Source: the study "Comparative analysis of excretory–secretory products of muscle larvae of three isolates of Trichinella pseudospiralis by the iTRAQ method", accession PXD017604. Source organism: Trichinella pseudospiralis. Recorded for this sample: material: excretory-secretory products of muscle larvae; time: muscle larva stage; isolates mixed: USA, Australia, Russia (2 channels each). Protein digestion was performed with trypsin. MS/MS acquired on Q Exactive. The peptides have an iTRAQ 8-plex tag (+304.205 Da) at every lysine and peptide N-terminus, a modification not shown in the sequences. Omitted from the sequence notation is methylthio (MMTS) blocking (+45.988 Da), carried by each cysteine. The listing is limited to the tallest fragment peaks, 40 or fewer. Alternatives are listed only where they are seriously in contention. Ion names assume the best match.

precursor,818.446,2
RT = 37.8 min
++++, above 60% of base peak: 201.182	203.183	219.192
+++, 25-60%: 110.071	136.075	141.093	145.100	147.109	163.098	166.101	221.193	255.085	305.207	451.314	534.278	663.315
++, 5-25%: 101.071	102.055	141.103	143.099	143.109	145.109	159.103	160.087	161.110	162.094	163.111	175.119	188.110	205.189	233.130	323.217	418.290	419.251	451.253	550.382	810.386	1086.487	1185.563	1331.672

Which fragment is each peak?
451.314 y1, 550.382 y2, 419.251 b1, 534.278 b2, 663.315 b3, 810.386 b4, 1086.487 b6, 1185.563 b7, 102.055 immonium E

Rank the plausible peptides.
NDEFFEVK [firm]

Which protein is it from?
Apple domain-containing protein (T4E_11472, A0A0V0YNM0), residues 596 to 603; the same sequence is also encoded elsewhere (other genes: 2).

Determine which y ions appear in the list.
y1 and y2.